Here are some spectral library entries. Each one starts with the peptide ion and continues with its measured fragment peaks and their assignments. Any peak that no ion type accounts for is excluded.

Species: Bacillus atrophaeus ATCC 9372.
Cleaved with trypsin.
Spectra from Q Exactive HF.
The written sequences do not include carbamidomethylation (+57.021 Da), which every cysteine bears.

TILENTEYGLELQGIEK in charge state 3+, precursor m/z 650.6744
136.075[91%] = imm Y / 143.117[32%] = int. GL-CO / 147.112[18%] = y_1 / 171.113[18%] = int. GL / 187.143[100%] = a_2 /
197.128[12%] = b_2-H2O / 215.138[50%] = b_2 / 216.098[12%] = int. NT / 242.149[13%] = int. LQ / 243.133[23%] = int. LE /
258.144[19%] = y_2-H2O / 276.155[20%] = y_2 / 446.260[70%] = y_4 / 557.295[30%] = y_5-NH3 / 574.318[32%] = y_5 /
687.402[81%] = y_6 / 784.378[15%] = b_7-NH3 / 798.434[15%] = y_7-H2O / 801.391[13%] = b_7 / 816.447[91%] = y_7 /
986.556[58%] = y_9 / 1003.469[14%] = b_9-H2O / 1004.459[14%] = b_9-NH3 / 1021.483[26%] = b_9 / 1149.617[36%] = y_10
Chance of being right: 99%